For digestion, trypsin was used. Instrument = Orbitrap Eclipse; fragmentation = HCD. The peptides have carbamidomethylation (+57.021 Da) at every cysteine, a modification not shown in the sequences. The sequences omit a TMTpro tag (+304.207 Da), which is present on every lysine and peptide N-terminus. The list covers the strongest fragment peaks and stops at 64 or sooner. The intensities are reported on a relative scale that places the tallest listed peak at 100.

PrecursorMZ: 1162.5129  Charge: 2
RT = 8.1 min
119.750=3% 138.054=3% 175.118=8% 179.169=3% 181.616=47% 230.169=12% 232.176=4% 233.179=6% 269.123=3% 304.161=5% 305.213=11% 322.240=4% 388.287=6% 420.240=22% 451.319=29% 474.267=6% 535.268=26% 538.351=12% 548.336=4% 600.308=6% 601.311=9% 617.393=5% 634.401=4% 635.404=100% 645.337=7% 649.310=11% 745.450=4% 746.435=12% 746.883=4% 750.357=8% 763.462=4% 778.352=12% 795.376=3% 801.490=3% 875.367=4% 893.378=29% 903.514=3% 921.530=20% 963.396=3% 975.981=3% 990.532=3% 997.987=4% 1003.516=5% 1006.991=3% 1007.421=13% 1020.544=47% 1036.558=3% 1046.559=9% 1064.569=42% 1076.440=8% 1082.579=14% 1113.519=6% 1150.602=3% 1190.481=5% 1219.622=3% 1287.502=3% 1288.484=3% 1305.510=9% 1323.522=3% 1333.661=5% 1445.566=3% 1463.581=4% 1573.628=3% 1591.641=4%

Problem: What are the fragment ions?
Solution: y3 (635.404) | b5 (893.378) | y1 (451.319) | b2 (535.268) | b1 (420.240) | y6 (921.530) | b6 (1007.421) | b4 (778.352) | y2 (538.351) | y4-17 (746.435) | b3 (649.310) | tag ion (305.213) | b9-98 (1305.510) | a4 (750.357) | b7-98 (1076.440) | parent-98^2+ (1113.519) | y10-98 (1333.661) | b8-98 (1190.481) | y3-18 (617.393) | y4-18 (745.450) | b11-98 (1463.581) | b12-98 (1591.641) | y4 (763.462) | b5-18 (875.367) | y9-98 (1219.622) | y8 (1150.602) | y6-18 (903.514) | y7 (1036.558)

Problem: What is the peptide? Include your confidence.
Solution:
1. DDNEDNS[Phospho]NDGTQPSK: 99%

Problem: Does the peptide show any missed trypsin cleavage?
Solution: No.